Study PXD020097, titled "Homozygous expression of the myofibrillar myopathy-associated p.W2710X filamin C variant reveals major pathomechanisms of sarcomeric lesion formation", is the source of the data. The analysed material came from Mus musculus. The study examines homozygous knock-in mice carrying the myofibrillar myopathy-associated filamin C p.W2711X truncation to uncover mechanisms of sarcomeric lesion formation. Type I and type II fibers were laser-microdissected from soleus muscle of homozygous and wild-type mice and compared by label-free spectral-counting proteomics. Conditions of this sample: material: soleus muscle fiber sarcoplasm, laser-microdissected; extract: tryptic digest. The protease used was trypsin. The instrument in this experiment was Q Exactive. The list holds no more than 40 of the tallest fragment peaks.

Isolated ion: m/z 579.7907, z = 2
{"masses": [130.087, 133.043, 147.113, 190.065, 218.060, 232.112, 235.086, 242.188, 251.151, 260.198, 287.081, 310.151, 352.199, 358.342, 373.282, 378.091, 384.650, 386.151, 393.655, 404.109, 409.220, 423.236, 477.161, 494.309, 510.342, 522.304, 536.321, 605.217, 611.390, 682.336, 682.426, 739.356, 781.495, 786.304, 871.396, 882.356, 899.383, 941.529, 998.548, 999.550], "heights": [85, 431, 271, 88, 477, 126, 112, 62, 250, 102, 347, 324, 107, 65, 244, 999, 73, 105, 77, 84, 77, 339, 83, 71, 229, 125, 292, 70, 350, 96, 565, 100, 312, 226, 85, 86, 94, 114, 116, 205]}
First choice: C(+57.02)GC(+57.02)VATHLLK
Estimated confidence: confident, 99%
Modified residues: carbamidomethylation on C1 and carbamidomethylation on C3
Molecular formula: C48H83N15O14S2
Mass error: -1.5 ppm
Share of listed intensity explained: 77%
Protein: Titin (Ttn, A2ASS6)
Protein positions: 4800-4809
Protein's organism: Mus musculus
Residues whose order the peaks leave open: none
Annotation:
  130.087 y(1)-NH3
  133.043 a(1)
  147.113 y(1)
  190.065 a(2)
  218.060 b(2)
  242.188 y(2)-H2O
  251.151 internal-HL
  260.198 y(2)
  310.151 internal-ATH
  352.199 internal-THL
  373.282 y(3)
  378.091 b(3)
  384.650 b(7)-H2O++
  393.655 b(7)++
  409.220 internal-VATH
  423.236 internal-ATHL
  477.161 b(4)
  510.342 y(4)
  611.390 y(5)
  682.426 y(6)
  781.495 y(7)
  786.304 b(7)
  871.396 a(8)
  899.383 b(8)
  941.529 y(8)
  998.548 y(9)